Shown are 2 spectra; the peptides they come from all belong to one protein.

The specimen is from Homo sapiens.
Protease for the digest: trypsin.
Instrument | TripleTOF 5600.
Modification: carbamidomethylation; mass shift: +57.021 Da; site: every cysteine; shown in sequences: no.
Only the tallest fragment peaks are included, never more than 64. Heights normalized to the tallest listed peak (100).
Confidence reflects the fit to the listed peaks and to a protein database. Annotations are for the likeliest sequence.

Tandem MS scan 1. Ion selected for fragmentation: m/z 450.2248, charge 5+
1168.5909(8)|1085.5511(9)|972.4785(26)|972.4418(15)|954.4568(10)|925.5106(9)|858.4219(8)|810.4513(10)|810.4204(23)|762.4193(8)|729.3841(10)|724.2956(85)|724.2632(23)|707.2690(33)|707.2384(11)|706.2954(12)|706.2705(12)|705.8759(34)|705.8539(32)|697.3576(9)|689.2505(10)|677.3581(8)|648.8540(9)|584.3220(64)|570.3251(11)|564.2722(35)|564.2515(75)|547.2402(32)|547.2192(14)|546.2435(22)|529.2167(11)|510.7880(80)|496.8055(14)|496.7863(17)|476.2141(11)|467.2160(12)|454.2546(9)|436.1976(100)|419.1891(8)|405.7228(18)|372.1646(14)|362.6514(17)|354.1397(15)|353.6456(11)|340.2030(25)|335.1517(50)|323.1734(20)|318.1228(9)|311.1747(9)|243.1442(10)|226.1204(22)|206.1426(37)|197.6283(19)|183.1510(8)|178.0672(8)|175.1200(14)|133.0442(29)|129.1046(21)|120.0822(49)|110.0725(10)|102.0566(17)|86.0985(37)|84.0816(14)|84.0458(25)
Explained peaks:
175.1200: y1 +R
335.1517: y2 +C
436.1976: y3 +T
564.2515: y4 +Q
724.2956: y5 +C
362.6514: y5^2
419.1891: y6^2 +L
476.2141: y8^2 +GG
954.4568: y16^2
243.1442: b2 +KN
340.2030: b3 +P
810.4204: b7
405.7228: b7^2
454.2546: b8^2 +P
510.7880: b9^2 +L
584.3220: b10^2 +F
648.8540: b11^2 +E
677.3581: b12^2 +G
705.8539: b13^2 +G
762.4193: b14^2 +L
318.1228: y2-NH3
546.2435: y4-H2O
547.2192: y4-NH3
706.2705: y5-H2O
707.2690: y5-NH3
353.6456: y5-H2O^2
354.1397: y5-NH3^2
467.2160: y8-H2O^2
226.1204: b2-NH3
323.1734: b3-NH3
697.3576: b13-NH3^2
311.1747: NPV internal
84.0458: imm(E-H2O)
84.0816: imm(K-NH3)
86.0985: imm(L/I)
102.0566: imm(E)
110.0725: imm(H)
120.0822: imm(F)
133.0442: imm(C(cam))
Best match: KNPVSFHPLFEGGLCQTCR
Estimated confidence: firm, 99%
Other candidates: n/a

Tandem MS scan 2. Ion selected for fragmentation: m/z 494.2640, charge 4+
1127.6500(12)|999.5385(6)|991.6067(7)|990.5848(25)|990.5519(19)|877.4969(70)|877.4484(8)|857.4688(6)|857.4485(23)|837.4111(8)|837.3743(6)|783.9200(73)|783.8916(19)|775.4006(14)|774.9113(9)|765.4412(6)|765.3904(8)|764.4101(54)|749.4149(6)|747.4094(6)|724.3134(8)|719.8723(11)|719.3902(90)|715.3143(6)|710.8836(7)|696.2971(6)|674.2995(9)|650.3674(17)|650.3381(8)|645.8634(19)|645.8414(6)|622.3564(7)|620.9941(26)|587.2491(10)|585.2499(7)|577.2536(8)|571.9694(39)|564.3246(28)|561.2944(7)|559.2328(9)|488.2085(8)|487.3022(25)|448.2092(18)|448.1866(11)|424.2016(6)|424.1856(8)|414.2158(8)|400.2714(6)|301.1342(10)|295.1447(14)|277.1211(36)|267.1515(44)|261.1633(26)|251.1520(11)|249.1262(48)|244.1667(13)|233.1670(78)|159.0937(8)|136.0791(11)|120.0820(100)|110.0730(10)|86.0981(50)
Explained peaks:
244.1667: y2 +PK
400.2714: y3 +R
487.3022: y4 +S
650.3674: y5 +Y
764.4101: y6 +N
877.4969: y7 +L
990.5848: y8 +L
1127.6500: y9 +H
564.3246: y9^2
645.8634: y10^2 +Y
719.3902: y11^2 +F
783.9200: y12^2 +E
857.4485: y13^2 +F
571.9694: y13^3
620.9941: y14^3 +F
261.1633: b2 +LF
710.8836: y11-NH3^2
774.9113: y12-H2O^2
775.4006: y12-NH3^2
233.1670: a2
249.1262: FE-CO internal
251.1520: HL internal
267.1515: FF-CO internal
277.1211: FE internal
295.1447: FF internal
301.1342: YH internal
414.2158: YHL internal
86.0981: imm(L/I)
110.0730: imm(H)
120.0820: imm(F)
136.0791: imm(Y)
Best match: LFFEFYHLLNYSRPK
Estimated confidence: firm, 99%
Other candidates: n/a

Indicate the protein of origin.
DNA (cytosine-5)-methyltransferase 3B (DNMT3B, Q9UBC3).

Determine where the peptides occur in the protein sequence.
KNPVSFHPLFEGGLCQTCR (441-459), LFFEFYHLLNYSRPK (671-685).

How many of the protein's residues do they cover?
34 of 853 residues covered (4%).